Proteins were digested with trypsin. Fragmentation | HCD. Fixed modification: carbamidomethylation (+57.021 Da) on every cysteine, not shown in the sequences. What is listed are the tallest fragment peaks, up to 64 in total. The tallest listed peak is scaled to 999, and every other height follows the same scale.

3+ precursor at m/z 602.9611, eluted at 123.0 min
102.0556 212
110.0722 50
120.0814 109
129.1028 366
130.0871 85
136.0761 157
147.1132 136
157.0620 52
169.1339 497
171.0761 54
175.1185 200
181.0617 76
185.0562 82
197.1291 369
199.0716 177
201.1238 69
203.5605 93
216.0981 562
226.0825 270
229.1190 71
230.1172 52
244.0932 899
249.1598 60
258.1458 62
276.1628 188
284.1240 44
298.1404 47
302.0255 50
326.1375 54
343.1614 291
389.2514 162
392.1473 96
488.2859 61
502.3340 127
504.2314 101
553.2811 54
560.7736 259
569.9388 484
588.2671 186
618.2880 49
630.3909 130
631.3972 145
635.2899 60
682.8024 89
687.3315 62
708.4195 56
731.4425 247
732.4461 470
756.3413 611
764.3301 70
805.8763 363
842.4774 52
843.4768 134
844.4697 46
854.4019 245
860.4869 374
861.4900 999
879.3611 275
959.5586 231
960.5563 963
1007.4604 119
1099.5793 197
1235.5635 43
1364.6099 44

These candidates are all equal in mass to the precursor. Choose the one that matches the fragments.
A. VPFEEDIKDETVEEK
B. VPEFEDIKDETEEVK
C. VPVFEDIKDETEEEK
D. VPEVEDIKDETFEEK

C, which is VPVFEDIKDETEEEK.

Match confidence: 99%
What each peak is: 756.3413 = y12(2+); 169.1339 = a2; 569.9388 = y14(3+); 197.1291 = b2; 129.1028 = y1-H2O; 805.8763 = y13(2+); 879.3611 = y7; 560.7736 = y9(2+); 854.4019 = y14(2+); 102.0556 = Imm-E; 588.2671 = int PVFED; 147.1132 = y1; 1007.4604 = y8; 120.0814 = Imm-F; 504.2314 = y8(2+); 392.1473 = int FED; 682.8024 = y11(2+); 130.0871 = y1-NH3; 764.3301 = y6; 258.1458 = y2-H2O; 687.3315 = b6; 635.2899 = y5; 618.2880 = y10(2+); 1364.6099 = y11; 1235.5635 = y10